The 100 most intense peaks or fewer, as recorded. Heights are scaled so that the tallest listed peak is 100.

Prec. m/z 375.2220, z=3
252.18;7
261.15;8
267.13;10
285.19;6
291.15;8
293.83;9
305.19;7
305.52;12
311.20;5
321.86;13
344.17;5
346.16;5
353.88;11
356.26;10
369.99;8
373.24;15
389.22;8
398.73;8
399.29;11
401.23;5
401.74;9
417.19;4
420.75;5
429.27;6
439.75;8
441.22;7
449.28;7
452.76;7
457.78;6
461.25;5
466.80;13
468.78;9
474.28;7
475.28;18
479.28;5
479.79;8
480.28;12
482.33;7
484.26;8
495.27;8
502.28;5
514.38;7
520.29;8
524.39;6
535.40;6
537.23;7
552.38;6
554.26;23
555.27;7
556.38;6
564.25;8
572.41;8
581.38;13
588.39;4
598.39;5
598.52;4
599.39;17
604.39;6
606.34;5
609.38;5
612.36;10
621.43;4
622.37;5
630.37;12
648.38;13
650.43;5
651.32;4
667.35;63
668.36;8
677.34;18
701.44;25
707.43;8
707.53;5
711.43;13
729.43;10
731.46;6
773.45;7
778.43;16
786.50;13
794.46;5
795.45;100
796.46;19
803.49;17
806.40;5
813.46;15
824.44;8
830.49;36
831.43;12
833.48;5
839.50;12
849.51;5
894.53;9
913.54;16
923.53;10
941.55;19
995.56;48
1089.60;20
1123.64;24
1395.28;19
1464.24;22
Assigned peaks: 267.13: y2; 554.26: y4; 667.35: y5; 795.45: y6; 894.53: y7; 995.56: y8; 429.27: b7^2; 479.79: b8^2; 537.23: y4-17; 778.43: y6-17; 389.22: y6-18^2; 311.20: b3-18; 552.38: b5-18; 839.50: b7-18; 420.75: b7-17^2; 941.55: b8-17; 1123.64: p; 401.23: int IRM; 502.28: int IRMT; 555.27: y4+i; 668.36: y5+i; 796.46: y6+i
Proposed peptide: KTVKIRMTF 99%
PTMs: none
Chemical formula: C51H90N14O12S
Calculated mass: 1122.6583 Da
Error: -12.6 ppm
Explained intensity: 36%
Protein: Protein phosphatase 1 regulatory subunit 3B (PPP1R3B, Q86XI6)
Position in protein: 158-166
Protein's organism: Homo sapiens
Neutral mass: 1122.644 Da
Residues whose order the peaks leave open: R6-M7

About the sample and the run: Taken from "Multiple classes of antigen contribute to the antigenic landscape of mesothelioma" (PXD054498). The sample material stems from Homo sapiens. Conditions of this sample: material: pleural effusion cells; clinical group: epithelioid malignant pleural mesothelioma; extract: HLA class I peptides (W6/32 immunoprecipitation). No enzymatic digestion preceded the measurement of these peptides. These spectra were measured on Bruker Daltonics timsTOF series.